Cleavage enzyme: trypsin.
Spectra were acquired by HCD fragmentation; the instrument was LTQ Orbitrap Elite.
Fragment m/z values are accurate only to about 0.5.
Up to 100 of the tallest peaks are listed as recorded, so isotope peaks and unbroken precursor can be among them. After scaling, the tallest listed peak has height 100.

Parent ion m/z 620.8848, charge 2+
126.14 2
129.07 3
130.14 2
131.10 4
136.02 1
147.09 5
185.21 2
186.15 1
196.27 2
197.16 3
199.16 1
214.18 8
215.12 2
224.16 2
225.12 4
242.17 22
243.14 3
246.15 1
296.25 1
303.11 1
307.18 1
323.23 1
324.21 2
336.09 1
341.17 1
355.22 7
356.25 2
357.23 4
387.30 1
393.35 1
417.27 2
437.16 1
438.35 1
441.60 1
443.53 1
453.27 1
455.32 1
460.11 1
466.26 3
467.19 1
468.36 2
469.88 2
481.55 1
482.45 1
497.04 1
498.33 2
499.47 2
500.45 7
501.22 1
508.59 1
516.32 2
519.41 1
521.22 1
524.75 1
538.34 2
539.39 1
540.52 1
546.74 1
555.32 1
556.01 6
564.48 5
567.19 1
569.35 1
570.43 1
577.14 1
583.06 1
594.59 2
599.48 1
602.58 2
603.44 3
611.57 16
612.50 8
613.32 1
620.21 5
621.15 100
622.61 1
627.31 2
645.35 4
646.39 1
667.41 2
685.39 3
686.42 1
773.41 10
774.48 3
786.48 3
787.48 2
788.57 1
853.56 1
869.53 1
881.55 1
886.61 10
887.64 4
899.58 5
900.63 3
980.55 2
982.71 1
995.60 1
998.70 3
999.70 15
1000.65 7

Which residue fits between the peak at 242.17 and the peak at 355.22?
Delta = 113.05; match: leucine or isoleucine (L/I) (residue mass 113.08).

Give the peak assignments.
147.09 -> y1; 246.15 -> y2; 303.11 -> y3; 417.27 -> y4; 516.32 -> y5; 645.35 -> y6; 773.41 -> y7; 886.61 -> y8; 999.70 -> y9; 500.45 -> y9++; 564.48 -> y10++; 242.17 -> b2; 355.22 -> b3; 468.36 -> b4; 995.60 -> b9; 129.07 -> y1-H2O; 627.31 -> y6-H2O; 869.53 -> y8-NH3; 224.16 -> b2-H2O; 225.12 -> b2-NH3; 214.18 -> a2; 611.57 -> prec-H2O++; 356.25 -> b3 13C; 646.39 -> y6 13C; 774.48 -> y7 13C; 887.64 -> y8 13C; 1000.65 -> y9 13C

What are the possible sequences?
1. LQIIKEVNGVK (very strong)

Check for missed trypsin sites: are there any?
Number missed: 1, directly after K5.

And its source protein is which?
Peptidase S8 and S53 subtilisin kexin sedolisin (Ccel_3196, B8I0G0, Ruminiclostridium cellulolyticum), residues 44 to 54.